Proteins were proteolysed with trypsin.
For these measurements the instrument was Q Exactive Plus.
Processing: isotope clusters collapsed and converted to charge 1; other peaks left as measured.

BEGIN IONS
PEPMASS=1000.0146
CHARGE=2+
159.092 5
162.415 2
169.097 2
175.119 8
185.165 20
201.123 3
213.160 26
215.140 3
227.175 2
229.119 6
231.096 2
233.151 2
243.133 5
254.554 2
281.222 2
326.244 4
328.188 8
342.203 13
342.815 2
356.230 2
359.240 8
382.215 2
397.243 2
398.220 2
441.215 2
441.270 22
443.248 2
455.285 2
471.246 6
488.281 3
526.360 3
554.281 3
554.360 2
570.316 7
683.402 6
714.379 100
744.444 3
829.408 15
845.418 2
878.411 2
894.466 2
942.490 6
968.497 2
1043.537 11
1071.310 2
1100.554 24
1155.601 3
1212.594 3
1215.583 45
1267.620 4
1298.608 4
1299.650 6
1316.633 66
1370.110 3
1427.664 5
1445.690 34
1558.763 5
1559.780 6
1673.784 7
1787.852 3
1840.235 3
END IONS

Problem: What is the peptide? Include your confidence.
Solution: LVLDLETN[Deamidated]GTLDPEEAIR (confidence 0.99)

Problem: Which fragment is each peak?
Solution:
* 714.379 = y6
* 1316.633 = y12
* 1215.583 = y11
* 1445.690 = y13
* 213.160 = b2
* 1100.554 = y10
* 441.270 = b4
* 185.165 = a2
* 829.408 = y7
* 342.203 = int LDL
* 1043.537 = y9
* 175.119 = y1
* 328.188 = int VLD
* 359.240 = y3
* 1673.784 = y15
* 471.246 = int LDLE
* 229.119 = int LD
* 1559.780 = y14+i
* 683.402 = b6
* 942.490 = y8
* 1427.664 = y13-H2O
* 1558.763 = y14
* 243.133 = int LE
* 326.244 = b3
* 1298.608 = y12-H2O
* 201.123 = int LD-CO
* 526.360 = a5
* 215.140 = int TL
* 488.281 = y4
* 554.360 = b5
* 231.096 = int ET